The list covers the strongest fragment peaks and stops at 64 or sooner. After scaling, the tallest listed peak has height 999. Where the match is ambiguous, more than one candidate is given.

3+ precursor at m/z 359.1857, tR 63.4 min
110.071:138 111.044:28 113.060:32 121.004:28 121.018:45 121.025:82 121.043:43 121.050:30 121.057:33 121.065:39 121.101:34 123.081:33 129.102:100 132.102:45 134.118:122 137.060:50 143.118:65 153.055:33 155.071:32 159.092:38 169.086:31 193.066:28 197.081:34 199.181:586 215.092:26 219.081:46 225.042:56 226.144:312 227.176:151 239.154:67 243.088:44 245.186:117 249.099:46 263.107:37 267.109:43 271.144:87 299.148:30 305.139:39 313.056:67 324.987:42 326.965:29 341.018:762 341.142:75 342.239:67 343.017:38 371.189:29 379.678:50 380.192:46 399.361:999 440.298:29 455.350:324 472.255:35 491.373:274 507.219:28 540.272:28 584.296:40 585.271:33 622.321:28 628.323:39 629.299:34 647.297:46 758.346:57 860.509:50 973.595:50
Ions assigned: 110.071 Imm-H, 121.065 b2-NH3²⁺, 132.102 y1, 379.678 b6²⁺, 629.299 b5, 758.346 b6
Potential peptides:
1) KEHSFEVSL (85%)
Modified residues: none; Error: +0.6 ppm; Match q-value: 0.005; Species: Homo sapiens; Precursor neutral mass: 1074.535 Da; Order not shown by the fragments: K1-F5, V7-S8

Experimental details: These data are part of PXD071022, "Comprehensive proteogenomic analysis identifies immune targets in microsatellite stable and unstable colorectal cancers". The sample was sourced from Homo sapiens. Recorded for this sample: material: primary tumor tissue (colon); clinical group: colorectal adenocarcinoma; extract: HLA class I peptides (W6/32 immunoprecipitation). No digest: the peptides were measured without adding a protease. The peptides were measured on Orbitrap Ascend.